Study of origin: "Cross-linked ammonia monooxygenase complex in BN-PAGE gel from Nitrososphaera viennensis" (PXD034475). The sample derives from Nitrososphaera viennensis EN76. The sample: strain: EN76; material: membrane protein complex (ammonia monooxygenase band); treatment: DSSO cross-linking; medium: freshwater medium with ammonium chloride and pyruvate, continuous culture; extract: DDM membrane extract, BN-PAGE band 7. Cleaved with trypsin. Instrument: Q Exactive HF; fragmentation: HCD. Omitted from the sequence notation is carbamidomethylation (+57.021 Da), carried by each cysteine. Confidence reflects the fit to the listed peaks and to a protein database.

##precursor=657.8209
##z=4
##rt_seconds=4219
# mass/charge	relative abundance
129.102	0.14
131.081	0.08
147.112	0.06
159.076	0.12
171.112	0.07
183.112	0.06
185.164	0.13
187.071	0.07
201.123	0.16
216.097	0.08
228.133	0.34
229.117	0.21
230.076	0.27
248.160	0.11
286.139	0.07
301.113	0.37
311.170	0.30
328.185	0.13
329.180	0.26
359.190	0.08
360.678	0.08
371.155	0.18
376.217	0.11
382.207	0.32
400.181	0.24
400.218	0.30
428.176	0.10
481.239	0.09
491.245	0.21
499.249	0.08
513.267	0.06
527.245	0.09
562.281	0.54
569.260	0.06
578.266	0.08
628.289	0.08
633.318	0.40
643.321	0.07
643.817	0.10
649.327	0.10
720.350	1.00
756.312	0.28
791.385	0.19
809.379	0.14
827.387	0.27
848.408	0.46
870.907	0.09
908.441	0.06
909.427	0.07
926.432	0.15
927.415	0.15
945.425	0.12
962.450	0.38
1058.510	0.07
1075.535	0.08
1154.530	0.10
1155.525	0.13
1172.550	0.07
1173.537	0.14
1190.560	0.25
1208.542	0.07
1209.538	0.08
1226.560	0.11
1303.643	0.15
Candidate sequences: {"INTAPTGDGVNDAVIDLNGASAADQTK": 0.99}
Formula: C108H178N32O44
Calculated mass: 2627.2675 Da
Bond coverage: 19 of 26
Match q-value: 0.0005
Protein's organism: Nitrososphaera viennensis
Neutral mass: 2627.254 Da
Residues whose order the peaks leave open: I1-N2, P5-G9, V10-D12
Fragment ions: {"y1-18": 129.102, "internal-TG-28": 131.081, "y1": 147.112, "internal-TG": 159.076, "internal-AV": 171.112, "internal-DA": 187.071, "internal-ID-28": 201.123, "internal-NT": 216.097, "b2": 228.133, "internal-ID": 229.117, "internal-ND": 230.076, "y2": 248.160, "internal-DAV": 286.139, "internal-NDA": 301.113, "b3-18": 311.170, "internal-VID": 328.185, "b3": 329.180, "y3-17": 359.190, "y7^2": 360.678, "internal-PTGD": 371.155, "y3": 376.217, "b4-18": 382.207, "internal-VNDA": 400.181, "b4": 400.218, "internal-PTGDG": 428.176, "y4": 491.245, "internal-PTGDGV": 527.245, "y5": 562.281, "y6": 633.318, "y13-18^2": 643.321, "y13-17^2": 643.817, "y7": 720.350, "y8": 791.385, "b9-18": 809.379, "b9": 827.387, "y9": 848.408, "b10-18": 908.441, "b10-17": 909.427, "y10-17": 945.425, "y10": 962.450, "y11-17": 1058.510, "y11": 1075.535, "b12": 1155.525, "y12-18": 1172.550, "y12-17": 1173.537, "y12": 1190.560, "b13-18": 1208.542, "b13-17": 1209.538, "b13": 1226.560, "y13": 1303.643}